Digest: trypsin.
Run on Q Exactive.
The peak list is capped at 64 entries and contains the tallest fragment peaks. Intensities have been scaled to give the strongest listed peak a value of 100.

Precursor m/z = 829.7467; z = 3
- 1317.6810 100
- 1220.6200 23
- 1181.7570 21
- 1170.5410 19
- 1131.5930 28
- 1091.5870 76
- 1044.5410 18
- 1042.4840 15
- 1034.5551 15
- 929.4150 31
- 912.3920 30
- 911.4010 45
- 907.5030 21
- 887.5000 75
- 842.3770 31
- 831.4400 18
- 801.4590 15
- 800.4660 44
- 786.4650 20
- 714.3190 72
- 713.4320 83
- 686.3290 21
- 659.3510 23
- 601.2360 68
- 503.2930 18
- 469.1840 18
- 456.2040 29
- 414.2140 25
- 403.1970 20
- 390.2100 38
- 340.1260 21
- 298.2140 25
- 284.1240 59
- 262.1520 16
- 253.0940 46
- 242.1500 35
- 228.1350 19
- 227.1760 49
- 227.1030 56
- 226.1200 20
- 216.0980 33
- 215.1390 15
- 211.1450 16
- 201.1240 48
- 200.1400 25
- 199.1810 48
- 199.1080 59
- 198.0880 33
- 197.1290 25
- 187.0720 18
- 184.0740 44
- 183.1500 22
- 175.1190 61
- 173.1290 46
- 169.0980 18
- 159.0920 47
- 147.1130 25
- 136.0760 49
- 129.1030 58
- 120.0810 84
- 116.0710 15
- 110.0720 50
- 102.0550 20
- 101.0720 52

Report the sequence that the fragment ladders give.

The precursor m/z of 829.7467 at charge 3+ translates to a neutral mass of 2486.218 Da.

Starting from water plus a proton (19.018), the y series reads from the C-terminus:
y1 175.1190: +156.1012 = R
y2 262.1520: +87.0330 = S
y? 390.2100: +128.0580 = a gap (could be Q, or A + G, in either order)
y? 503.2930: +113.0830 = L/I
y? 713.4320: +210.1390 = a gap (could be L/I + P, in either order)
y? 800.4660: +87.0340 = S
y? 887.5000: +87.0340 = S
y? 1034.5551: +147.0551 = F
y? 1091.5870: +57.0319 = G
y? 1220.6200: +129.0330 = E
y? 1317.6810: +97.0610 = P
From the last y ion to the intact peptide (MH+): 1169.54 = an unresolved gap

We read the b series from the N-terminus, starting from a proton (1.007):
b2 253.0940: +252.0867 = a gap (could be D + H, in either order)
b3 340.1260: +87.0320 = S
b5 601.2360: +261.1100 = a gap (could be F + N, in either order)
b6 714.3190: +113.0830 = L/I
b7 842.3770: +128.0580 = Q
b8 929.4150: +87.0380 = S
b9 1042.4840: +113.0690 = L/I
b10 1170.5410: +128.0570 = Q

These steps get as far as [252.0867 Da]S[261.1100 Da]LQSLQPEGFSS[210.1390 Da]L[128.0580 Da]SR, leaving the gaps open. Mass does not tell L from I, so L stands for either.

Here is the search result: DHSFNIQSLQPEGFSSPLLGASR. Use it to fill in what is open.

Gap 252.0867 -> DH (252.086)
Gap 261.1100 -> FN (261.111)
Gap 210.1390 -> PL (210.137)
Gap 128.0580 -> GA (128.059)
Total: 2486.219 Da calculated, 2486.218 Da from the precursor.

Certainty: very strong, 99%
Peak identities: y1 = 175.1190, y2 = 262.1520, y4 = 390.2100, y5 = 503.2930, y7 = 713.4320, y8 = 800.4660, y9 = 887.5000, y10 = 1034.5551, y11 = 1091.5870, y12 = 1220.6200, y13 = 1317.6810, y13^2+ = 659.3510, b2 = 253.0940, b3 = 340.1260, b5 = 601.2360, b6 = 714.3190, b7 = 842.3770, b8 = 929.4150, b9 = 1042.4840, b10 = 1170.5410, b4-H2O = 469.1840, b8-H2O = 911.4010, b8-NH3 = 912.3920, b8-H2O^2+ = 456.2040, a6 = 686.3290, internal SL-CO = 173.1290, internal PL-CO = 183.1500, internal EG = 187.0720, internal QS-H2O = 198.0880, internal PE-CO = 199.1080, internal LL-CO = 199.1810, internal NI-CO = 200.1400, internal SL = 201.1240, internal PL = 211.1450, internal QS = 216.0980, internal QP = 226.1200, internal PE = 227.1030, internal LL = 227.1760, internal NI = 228.1350, internal IQ = 242.1500, internal PEG = 284.1240, imm. Q = 101.0720, imm. E = 102.0550, imm. H = 110.0720, imm. F = 120.0810